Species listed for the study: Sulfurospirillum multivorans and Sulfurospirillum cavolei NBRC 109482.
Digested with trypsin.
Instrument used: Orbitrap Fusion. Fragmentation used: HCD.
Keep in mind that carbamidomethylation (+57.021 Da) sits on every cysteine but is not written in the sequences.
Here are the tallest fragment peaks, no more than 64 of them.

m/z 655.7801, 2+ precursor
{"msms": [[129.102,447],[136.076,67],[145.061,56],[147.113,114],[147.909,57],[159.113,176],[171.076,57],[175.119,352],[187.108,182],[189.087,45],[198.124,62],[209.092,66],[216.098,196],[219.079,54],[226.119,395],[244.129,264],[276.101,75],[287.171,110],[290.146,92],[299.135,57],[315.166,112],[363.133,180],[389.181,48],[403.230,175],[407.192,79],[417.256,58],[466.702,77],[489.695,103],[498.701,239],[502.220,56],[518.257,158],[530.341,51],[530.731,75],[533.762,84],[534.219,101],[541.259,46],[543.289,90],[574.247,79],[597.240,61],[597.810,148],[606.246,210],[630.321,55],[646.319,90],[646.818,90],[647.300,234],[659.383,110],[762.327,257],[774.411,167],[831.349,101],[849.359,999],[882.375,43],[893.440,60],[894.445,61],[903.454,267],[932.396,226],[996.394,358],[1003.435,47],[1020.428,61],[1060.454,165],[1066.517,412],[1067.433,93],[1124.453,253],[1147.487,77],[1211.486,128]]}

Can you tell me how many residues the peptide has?
Number of residues: 12.

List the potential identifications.
VSGAM[Oxidation]SDEDLDR [confident, 99%]

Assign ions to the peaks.
145.061 -> SG internal; 159.113 -> a2; 175.119 -> y1; 187.108 -> b2; 216.098 -> SGA internal; 219.079 -> AM[Oxidation] internal; 226.119 -> b3-H2O; 244.129 -> b3; 276.101 -> GAM[Oxidation] internal; 287.171 -> a4; 290.146 -> y2; 315.166 -> b4; 363.133 -> SGAM[Oxidation] internal; 403.230 -> y3; 466.702 -> y8-CH4SO++; 489.695 -> y8-H2O++; 498.701 -> y8++; 502.220 -> y9-CH4SO++; 518.257 -> y4; 534.219 -> y9++; 574.247 -> y11-CH4SO++; 597.240 -> y11-H2O++; 606.246 -> y11++; 647.300 -> y5; 762.327 -> y6; 831.349 -> y7-H2O; 849.359 -> y7; 932.396 -> y8-CH4SO; 996.394 -> y8; 1003.435 -> y9-CH4SO; 1060.454 -> y10-CH4SO; 1067.433 -> y9; 1124.453 -> y10; 1147.487 -> y11-CH4SO; 1211.486 -> y11

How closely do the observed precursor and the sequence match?
The error is 0.0 ppm relative to the theoretical m/z of 655.7801.

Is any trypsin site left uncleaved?
The peptide contains none.